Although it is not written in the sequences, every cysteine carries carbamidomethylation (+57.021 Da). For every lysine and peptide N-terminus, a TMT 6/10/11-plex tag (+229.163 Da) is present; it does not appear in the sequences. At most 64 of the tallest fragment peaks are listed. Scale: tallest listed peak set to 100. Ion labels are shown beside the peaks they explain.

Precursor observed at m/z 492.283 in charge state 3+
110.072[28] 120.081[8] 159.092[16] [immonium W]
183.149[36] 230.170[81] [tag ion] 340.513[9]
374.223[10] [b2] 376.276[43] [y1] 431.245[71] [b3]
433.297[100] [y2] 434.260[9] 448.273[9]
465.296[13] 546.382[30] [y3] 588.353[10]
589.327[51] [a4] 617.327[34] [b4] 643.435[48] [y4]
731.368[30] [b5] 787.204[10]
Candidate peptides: {"SGGWNTPIGK": "99%"}
Theoretical neutral mass: 1473.8346 Da | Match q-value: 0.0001 | Source protein: Serotransferrin (tfa, B8JL43) | Neutral mass: 1473.827 Da

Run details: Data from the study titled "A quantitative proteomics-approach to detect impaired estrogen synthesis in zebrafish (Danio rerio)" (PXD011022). In terms of species, the sample is from Danio rerio. Zebrafish were exposed for 21 days to the aromatase inhibitor fadrozole at 0, 0.1, 1 and 10 µg/L in a fish short-term reproduction assay to link aromatase inhibition with reproductive effects. Liver and gonad proteomes of each sex were quantified by TMT-6plex, with the dose groups and replicates pooled into one multiplexed run per tissue. Recorded for this sample: material: liver; time: 21 days exposure. Protein digestion was performed with trypsin. Recorded on Q Exactive.